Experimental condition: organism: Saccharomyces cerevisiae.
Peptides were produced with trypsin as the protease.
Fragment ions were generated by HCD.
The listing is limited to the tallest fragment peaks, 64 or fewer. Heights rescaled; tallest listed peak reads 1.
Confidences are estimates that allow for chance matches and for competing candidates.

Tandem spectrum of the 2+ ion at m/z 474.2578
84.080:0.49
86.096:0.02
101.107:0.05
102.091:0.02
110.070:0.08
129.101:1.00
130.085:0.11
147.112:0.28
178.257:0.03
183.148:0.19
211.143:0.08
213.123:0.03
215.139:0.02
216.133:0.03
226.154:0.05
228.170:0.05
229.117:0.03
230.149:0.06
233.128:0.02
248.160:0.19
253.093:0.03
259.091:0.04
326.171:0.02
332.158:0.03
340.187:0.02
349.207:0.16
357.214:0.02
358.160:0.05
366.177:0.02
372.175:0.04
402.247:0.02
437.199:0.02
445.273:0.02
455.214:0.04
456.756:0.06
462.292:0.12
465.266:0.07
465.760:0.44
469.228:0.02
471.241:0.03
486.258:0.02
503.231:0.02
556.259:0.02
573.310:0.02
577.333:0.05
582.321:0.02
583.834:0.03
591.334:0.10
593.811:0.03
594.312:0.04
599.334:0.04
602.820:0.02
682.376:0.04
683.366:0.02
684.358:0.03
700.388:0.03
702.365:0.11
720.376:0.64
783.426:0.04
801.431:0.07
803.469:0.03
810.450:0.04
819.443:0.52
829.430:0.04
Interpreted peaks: 84.080 -> imm K-NH3; 86.096 -> imm L/I; 101.107 -> imm K; 110.070 -> imm H; 129.101 -> y1-H2O; 130.085 -> y1-NH3; 147.112 -> y1; 253.093 -> b2; 366.177 -> b3; 445.273 -> y4; 503.231 -> b4; 810.450 -> y7
Possible sequences:
#1 HDLHLGQK (90%)
Modified residues: none
Chemical formula: C41H66N14O12
Precursor mass error: +2.7 ppm
Matched intensity: 36%
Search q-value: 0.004
Stretches of unproven order: L5-Q7
Another precursor seems to contribute: KVEELTTK (2+), giving 228.170 -> b2; 248.160 -> y2; 349.207 -> y3; 357.214 -> b3; 462.292 -> y4; 591.334 -> y5; 599.334 -> b5; 700.388 -> b6; 720.376 -> y6; 801.431 -> b7; 819.443 -> y7